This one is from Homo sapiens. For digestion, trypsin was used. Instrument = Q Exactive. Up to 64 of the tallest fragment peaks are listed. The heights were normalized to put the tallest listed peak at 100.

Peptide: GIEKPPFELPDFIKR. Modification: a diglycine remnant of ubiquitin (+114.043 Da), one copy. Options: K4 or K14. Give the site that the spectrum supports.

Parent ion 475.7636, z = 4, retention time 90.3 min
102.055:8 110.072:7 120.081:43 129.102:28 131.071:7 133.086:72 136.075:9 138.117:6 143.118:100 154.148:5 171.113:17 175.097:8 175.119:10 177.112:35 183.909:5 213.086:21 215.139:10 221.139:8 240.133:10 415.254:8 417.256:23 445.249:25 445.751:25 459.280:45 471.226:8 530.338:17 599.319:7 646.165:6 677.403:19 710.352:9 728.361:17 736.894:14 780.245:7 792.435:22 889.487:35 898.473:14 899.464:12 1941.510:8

Localized to K14: GIEKPPFELPDFIK(+114.04)R. For y2 at 417.256, y6^2+ at 445.249 and y6 at 889.487, K14 gives a match and placement on K4 gives none.

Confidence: very high
Explained peaks:
* 102.06 = imm. E
* 120.08 = imm. F
* 143.12 = a2
* 171.11 = b2
* 175.12 = y1
* 213.09 = internal PD
* 417.26 = y2
* 445.25 = y6^2+
* 445.75 = y6^2+ 13C
* 471.23 = internal PPFE
* 530.34 = y3
* 677.40 = y4
* 736.89 = y11^2+
* 792.44 = y5
* 889.49 = y6
* 898.47 = b8